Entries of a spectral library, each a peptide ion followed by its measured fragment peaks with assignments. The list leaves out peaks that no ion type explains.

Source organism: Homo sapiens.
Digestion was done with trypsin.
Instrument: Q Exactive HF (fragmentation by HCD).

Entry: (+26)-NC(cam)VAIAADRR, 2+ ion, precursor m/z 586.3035
```
• 133.043 = 18 [imm. C(cam)]
• 141.065 = 13 [b1]
• 157.133 = 24 [AI-CO internal]
• 158.092 = 56 [y1-NH3]
• 175.118 = 100 [y1]
• 185.128 = 17 [AI internal]
• 256.165 = 13 [AIA internal]
• 273.101 = 39 [a2]
• 301.096 = 56 [b2]
• 314.193 = 13 [y2-NH3]
• 331.219 = 50 [y2]
• 372.168 = 14 [a3]
• 400.164 = 31 [b3]
• 471.200 = 22 [b4]
• 571.294 = 18 [y5-NH3]
• 577.789 = 15 [parent-NH3++]
• 684.378 = 15 [y6-NH3]
• 754.430 = 18 [y7-H2O]
• 755.414 = 39 [y7-NH3]
```
Certainty: 0.90